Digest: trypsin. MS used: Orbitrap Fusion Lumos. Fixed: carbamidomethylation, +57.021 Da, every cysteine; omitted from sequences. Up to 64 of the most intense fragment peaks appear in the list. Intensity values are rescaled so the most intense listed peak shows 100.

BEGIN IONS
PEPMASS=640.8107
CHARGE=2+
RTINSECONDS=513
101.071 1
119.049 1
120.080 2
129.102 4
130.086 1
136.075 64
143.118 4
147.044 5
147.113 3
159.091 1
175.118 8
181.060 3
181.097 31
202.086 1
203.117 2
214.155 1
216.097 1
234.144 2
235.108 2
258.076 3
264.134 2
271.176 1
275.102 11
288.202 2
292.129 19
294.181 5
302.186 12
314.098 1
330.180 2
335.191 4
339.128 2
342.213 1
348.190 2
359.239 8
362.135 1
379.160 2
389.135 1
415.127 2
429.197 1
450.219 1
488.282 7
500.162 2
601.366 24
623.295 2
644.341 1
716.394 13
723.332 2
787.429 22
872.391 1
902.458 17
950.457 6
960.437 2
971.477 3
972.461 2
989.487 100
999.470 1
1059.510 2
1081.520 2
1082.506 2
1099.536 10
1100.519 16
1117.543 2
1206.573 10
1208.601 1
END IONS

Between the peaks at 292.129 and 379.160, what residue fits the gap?
The gap comes to 87.031. The residue that fits is serine (S), residue mass 87.032.

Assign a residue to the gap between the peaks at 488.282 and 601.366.
A residue mass of 113.084, that of leucine or isoleucine (L/I), matches the observed gap of 113.084.

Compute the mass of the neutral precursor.
1279.607 Da, found by subtracting 1.00728 from the m/z and multiplying the difference by 2.

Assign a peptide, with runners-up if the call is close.
YQSDADLEALR
Match probability: 0.99

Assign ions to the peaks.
{"imm(Q)": 101.071, "imm(Y)": 136.075, "y1": 175.118, "int QS": 216.097, "a2": 264.134, "y2-NH3": 271.176, "b2-NH3": 275.102, "y2": 288.202, "b2": 292.129, "y3-NH3": 342.213, "y3": 359.239, "b3-NH3": 362.135, "b3": 379.160, "int ADLE": 429.197, "y4": 488.282, "y5": 601.366, "y6": 716.394, "y7": 787.429, "y8": 902.458, "y9-H2O": 971.477, "y9-NH3": 972.461, "y9": 989.487, "y10-H2O": 1099.536, "y10-NH3": 1100.519, "y10": 1117.543}